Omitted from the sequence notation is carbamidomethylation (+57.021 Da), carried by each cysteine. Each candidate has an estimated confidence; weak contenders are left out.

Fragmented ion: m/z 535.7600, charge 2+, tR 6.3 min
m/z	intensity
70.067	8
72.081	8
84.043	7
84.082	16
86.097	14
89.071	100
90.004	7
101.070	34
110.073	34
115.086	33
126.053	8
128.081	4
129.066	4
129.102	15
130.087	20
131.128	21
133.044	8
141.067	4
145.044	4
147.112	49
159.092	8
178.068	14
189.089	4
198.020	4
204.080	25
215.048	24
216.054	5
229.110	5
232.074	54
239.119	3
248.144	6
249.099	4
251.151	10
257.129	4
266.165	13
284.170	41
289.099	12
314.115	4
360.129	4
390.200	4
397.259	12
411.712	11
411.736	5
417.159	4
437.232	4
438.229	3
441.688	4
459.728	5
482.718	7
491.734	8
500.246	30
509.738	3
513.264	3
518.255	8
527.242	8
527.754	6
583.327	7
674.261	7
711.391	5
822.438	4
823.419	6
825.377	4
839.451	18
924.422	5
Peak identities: 147.112 (y1 +K); 284.170 (y2 +H); 397.259 (y3 +L); 583.327 (y4 +W); 711.391 (y5 +Q); 839.451 (y6 +Q); 500.246 (y7++ +C); 232.074 (b2 +AC); 360.129 (b3 +Q); 674.261 (b5 +QW); 924.422 (b7 +LH); 129.102 (y1-H2O); 130.087 (y1-NH3); 822.438 (y6-NH3); 411.712 (y6-NH3++); 491.734 (y7-NH3++); 204.080 (a2); 527.242 (precursor-NH3++); 251.151 (int. LH); 84.043 (imm Q-NH3); 84.082 (imm K-NH3); 86.097 (imm L/I); 101.070 (imm Q); 110.073 (imm H); 133.044 (imm C(cam)); 159.092 (imm W)
What it could be:
1. ACQQWLHK, probability 0.99
Chemical formula: C47H71N15O12S
Monoisotopic mass: 1069.5127 Da
Mass error: -6.8 ppm
Intensity explained: 55%
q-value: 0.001
Precursor neutral mass: 1069.505 Da

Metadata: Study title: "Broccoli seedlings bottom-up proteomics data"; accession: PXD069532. Sampled organism(s): Brassica oleracea var. italica. The sample: material: seedlings. The peptides result from digestion with trypsin. The spectra come from 6550 iFunnel Q-TOF LC/MS, and fragmentation was by HCD.